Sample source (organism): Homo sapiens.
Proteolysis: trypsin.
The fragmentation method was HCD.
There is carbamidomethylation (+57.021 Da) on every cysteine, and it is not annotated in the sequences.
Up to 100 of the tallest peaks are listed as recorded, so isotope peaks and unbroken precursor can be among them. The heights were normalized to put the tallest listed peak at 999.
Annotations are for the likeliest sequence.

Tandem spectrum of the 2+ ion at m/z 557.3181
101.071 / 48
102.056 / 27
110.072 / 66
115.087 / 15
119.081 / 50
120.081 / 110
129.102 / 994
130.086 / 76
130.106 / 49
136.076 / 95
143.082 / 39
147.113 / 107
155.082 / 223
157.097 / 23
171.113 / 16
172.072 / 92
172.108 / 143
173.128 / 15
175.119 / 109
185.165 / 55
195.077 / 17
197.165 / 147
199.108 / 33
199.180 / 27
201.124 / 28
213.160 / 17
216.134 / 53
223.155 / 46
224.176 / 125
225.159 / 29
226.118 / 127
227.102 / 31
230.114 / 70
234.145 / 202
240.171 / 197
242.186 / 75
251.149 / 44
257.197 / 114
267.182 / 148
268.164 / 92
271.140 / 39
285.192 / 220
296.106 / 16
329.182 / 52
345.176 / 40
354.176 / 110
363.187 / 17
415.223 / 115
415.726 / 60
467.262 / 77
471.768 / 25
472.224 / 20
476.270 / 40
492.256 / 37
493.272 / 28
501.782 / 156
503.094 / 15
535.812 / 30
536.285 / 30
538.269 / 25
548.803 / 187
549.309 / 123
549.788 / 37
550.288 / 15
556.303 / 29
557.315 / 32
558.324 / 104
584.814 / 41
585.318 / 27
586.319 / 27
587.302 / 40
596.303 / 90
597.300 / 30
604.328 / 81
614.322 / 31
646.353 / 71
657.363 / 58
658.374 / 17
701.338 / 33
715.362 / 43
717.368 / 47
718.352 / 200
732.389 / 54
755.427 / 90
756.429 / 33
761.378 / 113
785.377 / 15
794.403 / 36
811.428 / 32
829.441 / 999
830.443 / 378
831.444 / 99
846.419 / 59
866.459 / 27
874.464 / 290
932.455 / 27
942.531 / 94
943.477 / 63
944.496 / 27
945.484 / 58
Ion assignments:
147.113,y1
234.145,y2
363.187,y3
476.270,y4
604.328,y5
732.389,y6
829.441,y7
415.223,y7++
942.531,y8
471.768,y8++
172.108,b1
285.192,b2
129.102,y1-H2O
130.086,y1-NH3
216.134,y2-H2O
345.176,y3-H2O
587.302,y5-NH3
715.362,y6-NH3
811.428,y7-H2O
267.182,b2-H2O
268.164,b2-NH3
493.272,b4-NH3
257.197,a2
548.803,precursor-NH3++
557.315,precursor++
354.176,int. PQQ
467.262,int. IPQQ
596.303,int. PQQLE
101.071,immonium Q
102.056,immonium E
130.106,y1-H2O 13C
415.726,y7++ 13C
549.309,precursor-NH3++ 13C
830.443,y7 13C
831.444,y7 13C2
Possible peptides:
1. [Carbamyl]-KIPQQLESK 0.99
Elemental formula: C48H84N14O16 | Theoretical neutral mass: 1112.6190 Da | Mass error: +2.4 ppm | Matched intensity: 56% | Backbone bonds with an ion: 8 of 8 | From protein: Eukaryotic translation initiation factor 5B (EIF5B, O60841) | Organism: Homo sapiens | Observed mass: 1112.622 Da | Stretches of unproven order: none